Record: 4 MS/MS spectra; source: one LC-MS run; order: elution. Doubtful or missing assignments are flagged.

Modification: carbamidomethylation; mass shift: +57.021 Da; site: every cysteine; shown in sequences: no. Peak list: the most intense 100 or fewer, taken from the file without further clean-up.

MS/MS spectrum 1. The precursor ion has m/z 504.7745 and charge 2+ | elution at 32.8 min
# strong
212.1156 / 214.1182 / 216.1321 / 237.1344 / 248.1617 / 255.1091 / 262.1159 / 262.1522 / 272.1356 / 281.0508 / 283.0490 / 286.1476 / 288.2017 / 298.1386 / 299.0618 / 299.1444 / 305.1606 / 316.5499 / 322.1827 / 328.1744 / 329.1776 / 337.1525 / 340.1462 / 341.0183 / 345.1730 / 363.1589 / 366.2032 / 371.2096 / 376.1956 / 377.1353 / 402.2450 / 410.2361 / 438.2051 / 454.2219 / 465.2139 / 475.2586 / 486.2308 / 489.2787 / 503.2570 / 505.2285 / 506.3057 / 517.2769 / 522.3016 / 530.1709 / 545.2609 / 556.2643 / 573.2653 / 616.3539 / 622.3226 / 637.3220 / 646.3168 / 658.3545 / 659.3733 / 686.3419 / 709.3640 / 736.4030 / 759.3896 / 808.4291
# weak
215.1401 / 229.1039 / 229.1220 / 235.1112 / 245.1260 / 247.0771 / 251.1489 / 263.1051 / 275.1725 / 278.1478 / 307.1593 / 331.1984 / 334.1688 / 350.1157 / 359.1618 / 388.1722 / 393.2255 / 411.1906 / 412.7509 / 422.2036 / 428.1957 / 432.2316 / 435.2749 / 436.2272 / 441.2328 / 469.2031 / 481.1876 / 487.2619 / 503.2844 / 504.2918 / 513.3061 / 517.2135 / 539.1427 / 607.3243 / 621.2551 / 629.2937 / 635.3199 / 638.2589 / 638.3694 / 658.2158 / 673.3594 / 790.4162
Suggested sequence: DRVDSLFR with an M+1 precursor
Confidence: fairly confident
Modifications: none
Order taken from the database: D1-R2, F7-R8
Annotated peaks: y4 522.3016; b5 573.2653; b2-NH3 255.1091; b4 486.2308; a6 658.3545; y5 637.3220; b2 272.1356; y6 736.4030; b3 371.2096; b6 686.3419; y2-NH3 305.1606; y2 322.1827; y3 435.2749; y4-H2O 504.2918; b4-NH3 469.2031

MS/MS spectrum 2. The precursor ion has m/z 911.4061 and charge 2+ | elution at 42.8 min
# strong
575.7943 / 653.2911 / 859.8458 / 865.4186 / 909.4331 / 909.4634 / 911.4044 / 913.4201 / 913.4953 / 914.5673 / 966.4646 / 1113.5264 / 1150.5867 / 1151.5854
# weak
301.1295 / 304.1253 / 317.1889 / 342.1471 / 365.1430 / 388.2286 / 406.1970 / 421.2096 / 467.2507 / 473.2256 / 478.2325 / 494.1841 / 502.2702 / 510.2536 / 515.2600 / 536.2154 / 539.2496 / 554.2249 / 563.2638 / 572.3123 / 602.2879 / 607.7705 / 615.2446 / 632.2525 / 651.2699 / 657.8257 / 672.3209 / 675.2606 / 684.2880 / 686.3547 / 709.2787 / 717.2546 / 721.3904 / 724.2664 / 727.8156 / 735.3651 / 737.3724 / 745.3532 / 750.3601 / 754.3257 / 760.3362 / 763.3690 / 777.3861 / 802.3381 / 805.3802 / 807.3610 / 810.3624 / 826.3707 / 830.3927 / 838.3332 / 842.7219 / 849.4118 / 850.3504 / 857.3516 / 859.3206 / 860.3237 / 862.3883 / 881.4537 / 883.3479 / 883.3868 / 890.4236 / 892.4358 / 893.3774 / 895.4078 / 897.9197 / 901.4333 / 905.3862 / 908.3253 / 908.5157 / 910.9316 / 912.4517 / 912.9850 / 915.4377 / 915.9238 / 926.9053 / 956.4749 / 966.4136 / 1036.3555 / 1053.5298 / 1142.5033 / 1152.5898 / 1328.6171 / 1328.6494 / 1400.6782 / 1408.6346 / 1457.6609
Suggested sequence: SNYESQFTEYANAAAR
Confidence: fairly confident
Modifications: none
Order taken from the database: S1-Y3, S5-Q6, E9-A11, A14-R16
Annotated peaks: y9 966.4646; precursor²⁺ 911.4044; y10 1113.5264; y8 865.4186; b4 494.1841; y5 502.2702; b3 365.1430; b6 709.2787; y13 1457.6609; b7-H2O 838.3332; y12 1328.6171; y14-NH3²⁺ 802.3381; y4 388.2286; y3 317.1889

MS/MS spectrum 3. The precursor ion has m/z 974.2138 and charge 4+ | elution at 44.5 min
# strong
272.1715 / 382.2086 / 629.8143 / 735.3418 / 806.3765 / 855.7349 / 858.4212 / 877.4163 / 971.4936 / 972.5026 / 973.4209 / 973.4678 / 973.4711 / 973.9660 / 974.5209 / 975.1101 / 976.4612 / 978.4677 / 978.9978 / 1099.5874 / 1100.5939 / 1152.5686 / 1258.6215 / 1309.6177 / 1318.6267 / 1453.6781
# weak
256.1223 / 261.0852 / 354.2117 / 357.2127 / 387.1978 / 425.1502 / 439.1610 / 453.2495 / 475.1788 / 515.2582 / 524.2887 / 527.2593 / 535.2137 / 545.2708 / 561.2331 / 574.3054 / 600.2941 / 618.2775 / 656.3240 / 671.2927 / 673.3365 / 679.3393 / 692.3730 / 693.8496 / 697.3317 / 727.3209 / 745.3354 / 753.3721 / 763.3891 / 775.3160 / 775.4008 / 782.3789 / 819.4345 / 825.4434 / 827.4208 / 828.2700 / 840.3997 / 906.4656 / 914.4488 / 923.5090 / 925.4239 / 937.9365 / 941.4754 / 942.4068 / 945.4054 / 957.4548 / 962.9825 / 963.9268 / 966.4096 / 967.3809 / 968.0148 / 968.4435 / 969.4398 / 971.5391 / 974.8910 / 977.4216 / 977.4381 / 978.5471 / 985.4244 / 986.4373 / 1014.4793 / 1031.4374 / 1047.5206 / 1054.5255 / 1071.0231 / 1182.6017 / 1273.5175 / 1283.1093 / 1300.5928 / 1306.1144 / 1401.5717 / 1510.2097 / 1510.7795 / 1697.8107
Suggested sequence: GSN[Deamidated]GSAPVKPTNQATLNTSSNLYGM[Oxidation]GAPGGGLAAGYQDPR
Confidence: fairly confident
Modifications: deamidation on N3 and oxidation on M25
Order taken from the database: G1-A6, P7-V8, K9-S20, G24-M25, P28-G30, G31-L32, G35-Y36, P39-R40
Annotated peaks: y13²⁺ 629.8143; y13 1258.6215; y6 735.3418; y7 806.3765; y9-H2O 972.5026; y2 272.1715; y8 877.4163; b27²⁺ 1318.6267; internal-PGGGL 382.2086; b23²⁺ 1152.5686; b27-H2O²⁺ 1309.6177; b9-NH3 782.3789; b20²⁺ 957.4548; b22²⁺ 1071.0231; b21²⁺ 1014.4793; b26²⁺ 1283.1093; y4 515.2582; b6 475.1788; b8 671.2927; y3 387.1978; y19-NH3²⁺ 925.4239; y10 1047.5206; internal-YGM[Oxidation]G 425.1502; y14-H2O²⁺ 656.3240; y15²⁺ 693.8496; b15-H2O²⁺ 697.3317

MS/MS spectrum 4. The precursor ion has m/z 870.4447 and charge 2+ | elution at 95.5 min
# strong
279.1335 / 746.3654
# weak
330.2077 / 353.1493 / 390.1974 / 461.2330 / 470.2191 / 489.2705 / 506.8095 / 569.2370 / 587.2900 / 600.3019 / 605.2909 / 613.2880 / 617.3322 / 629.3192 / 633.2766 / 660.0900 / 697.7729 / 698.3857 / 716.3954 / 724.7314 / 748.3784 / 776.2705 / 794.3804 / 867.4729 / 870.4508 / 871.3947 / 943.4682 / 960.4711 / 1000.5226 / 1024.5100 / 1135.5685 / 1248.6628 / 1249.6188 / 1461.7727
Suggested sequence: ELFINVPWWYIPY
Confidence: leaning
Annotated peaks: y2 279.1335; internal-PWWYI 746.3654; b6 716.3954; y7 1024.5100; b6-H2O 698.3857; b11 1461.7727; b5 617.3322; b5-NH3 600.3019; internal-PWW 470.2191; b3 390.1974; precursor²⁺ 870.4508

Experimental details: The material is from Arabidopsis thaliana. Recorded for this sample: extract: IgG bead affinity purification, in-gel tryptic digest. For digestion, trypsin was used. The mass spectrometer was maXis.